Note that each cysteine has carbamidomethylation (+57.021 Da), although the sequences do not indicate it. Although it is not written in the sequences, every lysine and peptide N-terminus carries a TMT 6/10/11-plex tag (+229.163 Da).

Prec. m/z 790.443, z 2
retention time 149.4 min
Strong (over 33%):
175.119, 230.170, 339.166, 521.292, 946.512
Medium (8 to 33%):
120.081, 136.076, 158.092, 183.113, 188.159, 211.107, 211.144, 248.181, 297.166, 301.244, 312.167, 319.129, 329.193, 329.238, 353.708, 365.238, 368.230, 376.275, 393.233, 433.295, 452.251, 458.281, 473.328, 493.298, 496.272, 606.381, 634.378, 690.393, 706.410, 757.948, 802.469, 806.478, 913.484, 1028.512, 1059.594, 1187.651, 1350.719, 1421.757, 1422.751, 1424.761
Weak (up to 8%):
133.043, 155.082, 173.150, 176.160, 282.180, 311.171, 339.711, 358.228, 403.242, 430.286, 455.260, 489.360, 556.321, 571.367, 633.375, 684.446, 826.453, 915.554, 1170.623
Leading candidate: YQIPALAQAGYR
P(correct): 99%
PTMs: only the fixed ones; Elemental formula: C70[13C]4H115N18[15N]O19; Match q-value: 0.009; Protein: Bifunctional epoxide hydrolase 2 (EPHX2, P34913); Location: 276-287; Taxon: Homo sapiens
Ion assignments: {"136.076": "immonium Y", "158.092": "y1-NH3", "175.119": "y1", "230.170": "whole tag", "282.180": "internal-IPA", "365.238": "a1", "393.233": "b1", "493.298": "a2", "521.292": "b2", "606.381": "a3", "634.378": "b3", "802.469": "b5", "915.554": "b6", "946.512": "y9", "1059.594": "y10", "1170.623": "y11-NH3", "1187.651": "y11"}

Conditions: Source species: Homo sapiens. Recorded for this sample: material: lung tissue; clinical group: never-smoker lung adenocarcinoma without EGFR or ALK alteration; extract: tryptic peptides, high-pH reversed-phase fraction, global proteome; fraction: 12. The proteins were cleaved with trypsin. Acquired on Q Exactive with HCD.